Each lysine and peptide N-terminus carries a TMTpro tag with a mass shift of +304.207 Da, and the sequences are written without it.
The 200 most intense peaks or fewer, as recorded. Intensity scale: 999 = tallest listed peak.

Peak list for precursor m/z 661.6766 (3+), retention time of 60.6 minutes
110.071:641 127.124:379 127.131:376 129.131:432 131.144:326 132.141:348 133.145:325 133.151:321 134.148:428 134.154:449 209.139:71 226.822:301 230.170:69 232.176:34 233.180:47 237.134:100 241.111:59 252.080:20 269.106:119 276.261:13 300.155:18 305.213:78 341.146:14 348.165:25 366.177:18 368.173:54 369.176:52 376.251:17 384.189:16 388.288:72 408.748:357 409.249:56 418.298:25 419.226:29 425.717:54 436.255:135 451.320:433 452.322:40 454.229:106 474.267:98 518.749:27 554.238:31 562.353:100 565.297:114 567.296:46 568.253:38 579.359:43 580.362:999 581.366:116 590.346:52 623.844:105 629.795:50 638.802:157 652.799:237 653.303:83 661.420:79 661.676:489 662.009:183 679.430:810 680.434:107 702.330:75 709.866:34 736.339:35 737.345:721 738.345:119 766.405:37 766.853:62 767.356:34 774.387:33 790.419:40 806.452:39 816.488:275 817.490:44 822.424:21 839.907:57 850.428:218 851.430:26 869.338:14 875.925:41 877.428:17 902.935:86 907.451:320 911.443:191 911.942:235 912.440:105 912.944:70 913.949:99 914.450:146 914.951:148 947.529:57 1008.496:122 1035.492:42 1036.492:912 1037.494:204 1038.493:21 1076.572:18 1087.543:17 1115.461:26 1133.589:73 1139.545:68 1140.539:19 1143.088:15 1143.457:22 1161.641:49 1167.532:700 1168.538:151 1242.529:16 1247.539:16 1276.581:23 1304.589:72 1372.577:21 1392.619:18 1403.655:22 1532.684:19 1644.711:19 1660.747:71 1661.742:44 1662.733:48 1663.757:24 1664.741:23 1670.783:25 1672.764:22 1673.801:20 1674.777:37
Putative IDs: {"MEGDLGEMHVEK": "99%"}
Precursor error: -0.9 ppm; Matched intensity: 81%; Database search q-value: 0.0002; Taxon: Bdellovibrio bacteriovorus; Residues the ladder does not order: G3-D4
Fragment matches: immonium H 110.071, reporter 127.124, reporter 127.131, reporter 129.131, reporter 131.144, reporter 132.141, reporter 133.145, reporter 133.151, reporter 134.148, reporter 134.154, internal-HV-CO 209.139, internal-HV 237.134, internal-MH-CO 241.111, internal-MH 269.106, internal-LGE 300.155, cleaved tag 305.213, internal-HVE-H2O 348.165, internal-HVE 366.177, internal-MHV 368.173, y4++ 408.748, y4++ M+1 409.249, b1 436.255, y1 451.320, y1 M+1 452.322, y5++ 474.267, y2-H2O 562.353, b2 565.297, y7++ 567.296, y2 580.362, y2 M+1 581.366, y8++ 623.844, b9++ 652.799, b9++ M+1 653.303, y3-H2O 661.420, parent+++ 661.676, parent+++ M+1 662.009, y3 679.430, y3 M+1 680.434, b10++ 702.330, y10++ 709.866, b4 737.345, b4 M+1 738.345, b11++ 766.853, b11++ M+1 767.356, y11++ 774.387, y4 816.488, y4 M+1 817.490, b5 850.428, b5 M+1 851.430, b6 907.451, y5 947.529, a7 1008.496, b7 1036.492, b7 M+1 1037.494, b7 M+2 1038.493, y6 1076.572, y7 1133.589, a8 1139.545, a8 M+1 1140.539, b8 1167.532, b8 M+1 1168.538, b9 1304.589, b10 1403.655

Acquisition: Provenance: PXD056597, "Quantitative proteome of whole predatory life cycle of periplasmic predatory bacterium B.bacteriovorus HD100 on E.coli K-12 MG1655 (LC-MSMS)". organism=Bdellovibrio bacteriovorus HD100. Conditions of this sample: strain: HD100 and K-12 MG1655; material: cell pellet; genotype: wild type; medium: Ca/HEPES buffer. The proteins underwent trypsin digestion. Measured on Orbitrap Fusion Lumos.